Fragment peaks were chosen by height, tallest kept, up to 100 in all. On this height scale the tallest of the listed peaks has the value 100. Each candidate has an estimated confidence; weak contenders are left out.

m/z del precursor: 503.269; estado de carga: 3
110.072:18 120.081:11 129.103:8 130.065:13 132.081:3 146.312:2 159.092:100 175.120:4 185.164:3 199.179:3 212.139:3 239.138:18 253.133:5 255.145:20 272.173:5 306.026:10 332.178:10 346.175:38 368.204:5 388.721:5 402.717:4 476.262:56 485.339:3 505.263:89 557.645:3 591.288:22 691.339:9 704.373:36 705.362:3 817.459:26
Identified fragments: 175.120 [y1 +R]; 272.173 [y2 +P]; 476.262 [y4 +GF]; 591.288 [y5 +D]; 704.373 [y6 +L]; 817.459 [y7 +L]; 368.204 [b3 +[+26.0157]-RGQ]; 505.263 [b4 +H]; 253.133 [b4^2]; 691.339 [b5 +W]; 346.175 [b5^2]; 402.717 [b6^2 +L]; 255.145 [y2-NH3]; 110.072 [Imm-H]; 120.081 [Imm-F]; 159.092 [Imm-W]
Matches:
#1 [+26.0157]-RGQHWLLDGFPR - high, 85%
Modifications: an acetaldehyde adduct on the N-terminus
Monoisotopic mass: 1506.7844 Da
Explained intensity: 83%
Backbone bonds with an ion: 8 of 11
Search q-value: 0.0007
Protein's organism: Homo sapiens
Stretches of unproven order: R1-Q3, G9-F10

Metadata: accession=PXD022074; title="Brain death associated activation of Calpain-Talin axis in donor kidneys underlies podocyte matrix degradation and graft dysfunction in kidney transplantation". The biological material was derived from Homo sapiens. The sample: run type: fraction series; material: kidney cortex biopsy, pooled; fraction: gel slice 19. Proteolysis was carried out with trypsin. The measurements were made on Q Exactive HF.